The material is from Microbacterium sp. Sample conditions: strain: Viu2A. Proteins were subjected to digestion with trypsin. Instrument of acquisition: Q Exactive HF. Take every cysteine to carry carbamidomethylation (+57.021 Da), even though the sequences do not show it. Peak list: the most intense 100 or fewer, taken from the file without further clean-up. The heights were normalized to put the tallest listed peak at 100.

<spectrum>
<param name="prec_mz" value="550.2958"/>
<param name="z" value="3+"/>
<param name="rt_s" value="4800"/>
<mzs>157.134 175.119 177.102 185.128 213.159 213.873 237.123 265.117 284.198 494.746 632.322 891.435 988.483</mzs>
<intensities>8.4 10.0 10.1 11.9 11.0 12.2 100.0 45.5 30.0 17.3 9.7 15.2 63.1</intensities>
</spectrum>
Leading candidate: TYVIALPCVDVKDR, strong, 90%
Precursor error: +0.1 ppm
Share of listed intensity explained: 91%
Backbone bonds with an ion: 4 of 13
Stretches of unproven order: T1-Y2, V3-L6, C8-D13
Ions assigned: 157.134 = int IA-CO | 175.119 = y1 | 185.128 = int IA | 213.159 = int VI | 237.123 = a2 | 265.117 = b2 | 284.198 = int VIA | 494.746 = y8^2+ | 891.435 = y7 | 988.483 = y8